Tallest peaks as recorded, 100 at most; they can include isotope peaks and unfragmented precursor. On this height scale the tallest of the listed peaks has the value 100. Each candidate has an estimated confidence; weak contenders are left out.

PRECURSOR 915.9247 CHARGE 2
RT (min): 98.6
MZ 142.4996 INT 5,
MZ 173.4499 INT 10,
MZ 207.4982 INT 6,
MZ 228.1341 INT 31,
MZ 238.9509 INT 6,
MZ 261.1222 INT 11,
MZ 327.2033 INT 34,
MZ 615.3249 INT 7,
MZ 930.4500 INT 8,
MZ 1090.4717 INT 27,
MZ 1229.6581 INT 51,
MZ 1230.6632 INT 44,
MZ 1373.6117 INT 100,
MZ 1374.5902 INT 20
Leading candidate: VQVMPWC[+57.0215]SPQEWQR
Estimated probability: 90%
Modified residues: carbamidomethylation on C7
Calculated monoisotopic mass: 1829.8341 Da
Precursor error: +0.4 ppm
Backbone bonds with an ion: 5 of 13
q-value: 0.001
Species: Homo sapiens
Observed mass: 1829.835 Da
Termini: one end was not made by the enzyme
Peak assignments:
228.1341: b2
327.2033: b3
930.4500: y7
1090.4717: y8
1373.6117: y10

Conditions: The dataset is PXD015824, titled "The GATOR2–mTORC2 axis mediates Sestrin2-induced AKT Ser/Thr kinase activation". The material is from Homo sapiens. The sample: strain: HepG2; material: cell lysate; extract: anti-Flag pull-down; time: 24 h after adenovirus. Enzymatic digestion was performed using trypsin. Instrument used: Orbitrap Fusion. Fragmentation used: HCD.